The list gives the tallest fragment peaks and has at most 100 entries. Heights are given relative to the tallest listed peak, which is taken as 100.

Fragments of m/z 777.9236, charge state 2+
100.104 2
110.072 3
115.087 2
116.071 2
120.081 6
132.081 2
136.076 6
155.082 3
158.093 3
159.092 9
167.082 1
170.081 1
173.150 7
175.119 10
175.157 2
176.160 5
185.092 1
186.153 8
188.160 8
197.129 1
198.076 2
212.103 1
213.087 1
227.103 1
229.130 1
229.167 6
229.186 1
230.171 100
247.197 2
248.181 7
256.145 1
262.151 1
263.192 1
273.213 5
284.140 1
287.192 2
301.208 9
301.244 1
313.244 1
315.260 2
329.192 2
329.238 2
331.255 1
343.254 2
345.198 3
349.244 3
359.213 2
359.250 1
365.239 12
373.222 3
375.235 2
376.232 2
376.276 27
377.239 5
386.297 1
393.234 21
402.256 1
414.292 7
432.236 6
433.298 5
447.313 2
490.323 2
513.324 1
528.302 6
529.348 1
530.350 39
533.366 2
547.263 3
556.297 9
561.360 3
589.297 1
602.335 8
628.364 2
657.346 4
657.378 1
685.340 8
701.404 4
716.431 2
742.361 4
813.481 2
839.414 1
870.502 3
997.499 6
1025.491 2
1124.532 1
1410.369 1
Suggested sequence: [TMT6plex]-YYEGPWPGK[TMT6plex] [near certain]
Modified residues: a TMT 6/10/11-plex tag on the N-terminus and a TMT 6/10/11-plex tag on K9
Intensity explained: 59%
Bonds covered: 8 of 8
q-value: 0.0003
Residues the ladder does not order: none
Peak labels:
imm Y	136.08
imm W	159.09
tag ion	230.17
y1-NH3+	359.25
a1+	365.24
y1+	376.28
b1+	393.23
y2+	433.30
y3-NH3+	513.32
a2+	528.30
y3+	530.35
b2+	556.30
a3+	657.35
b3+	685.34
y4+	716.43
b4+	742.36
y5+	813.48
b5+	839.41
y6+	870.50
a6+	997.50
b6+	1025.49

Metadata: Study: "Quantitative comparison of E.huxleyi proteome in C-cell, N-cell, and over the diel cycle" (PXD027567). The material is from Emiliania huxleyi. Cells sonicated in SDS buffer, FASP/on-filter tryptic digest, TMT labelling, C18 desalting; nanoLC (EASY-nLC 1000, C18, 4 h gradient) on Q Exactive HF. enzyme=trypsin. Spectra were acquired by HCD fragmentation; the instrument was Q Exactive HF.